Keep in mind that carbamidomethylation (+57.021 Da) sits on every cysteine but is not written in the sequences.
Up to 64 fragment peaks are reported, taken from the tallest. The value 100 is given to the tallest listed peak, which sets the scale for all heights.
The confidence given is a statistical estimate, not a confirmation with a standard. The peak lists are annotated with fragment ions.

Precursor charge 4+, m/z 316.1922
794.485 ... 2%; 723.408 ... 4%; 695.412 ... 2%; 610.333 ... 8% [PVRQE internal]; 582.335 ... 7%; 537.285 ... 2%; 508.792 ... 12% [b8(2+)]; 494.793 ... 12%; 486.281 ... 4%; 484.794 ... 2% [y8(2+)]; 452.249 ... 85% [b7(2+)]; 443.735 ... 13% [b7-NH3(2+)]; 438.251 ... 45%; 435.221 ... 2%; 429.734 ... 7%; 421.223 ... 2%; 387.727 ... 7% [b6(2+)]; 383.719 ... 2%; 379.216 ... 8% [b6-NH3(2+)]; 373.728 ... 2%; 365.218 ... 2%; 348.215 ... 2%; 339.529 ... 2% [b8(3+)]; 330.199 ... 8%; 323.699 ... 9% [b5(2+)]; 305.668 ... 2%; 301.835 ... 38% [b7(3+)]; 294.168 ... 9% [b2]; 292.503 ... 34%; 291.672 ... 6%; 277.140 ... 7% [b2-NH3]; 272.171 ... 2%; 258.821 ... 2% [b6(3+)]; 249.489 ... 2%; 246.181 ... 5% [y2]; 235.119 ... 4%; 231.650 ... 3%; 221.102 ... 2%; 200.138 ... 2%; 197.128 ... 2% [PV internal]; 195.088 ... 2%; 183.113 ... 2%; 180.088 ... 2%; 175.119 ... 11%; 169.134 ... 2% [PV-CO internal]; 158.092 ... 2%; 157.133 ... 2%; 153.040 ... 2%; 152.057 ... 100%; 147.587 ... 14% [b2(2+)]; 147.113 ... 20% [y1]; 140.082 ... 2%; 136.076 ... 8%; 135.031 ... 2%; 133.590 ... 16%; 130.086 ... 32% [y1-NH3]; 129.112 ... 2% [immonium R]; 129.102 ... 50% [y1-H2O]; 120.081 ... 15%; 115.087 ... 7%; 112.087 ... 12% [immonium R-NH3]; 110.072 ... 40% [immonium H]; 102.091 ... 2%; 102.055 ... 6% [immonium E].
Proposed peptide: HRPVRQELVK
Chance of being right: 99%
Modifications: none
Formula: C55H96N20O14
Calculated monoisotopic mass: 1260.7415 Da
Precursor error: -1.4 ppm
Intensity explained: 53%
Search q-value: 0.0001
Source protein: RPEL repeat protein (NCU02453, V5IMH6)
Protein positions: 62-71
Protein's organism: Neurospora crassa
Observed mass: 1260.740 Da
Residues whose order the peaks leave open: H1-R2, P3-R5

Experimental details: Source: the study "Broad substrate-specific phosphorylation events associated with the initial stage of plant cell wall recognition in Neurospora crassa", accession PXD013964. Source organism: Neurospora crassa. Cleavage enzyme: trypsin. Instrument of acquisition: Q Exactive.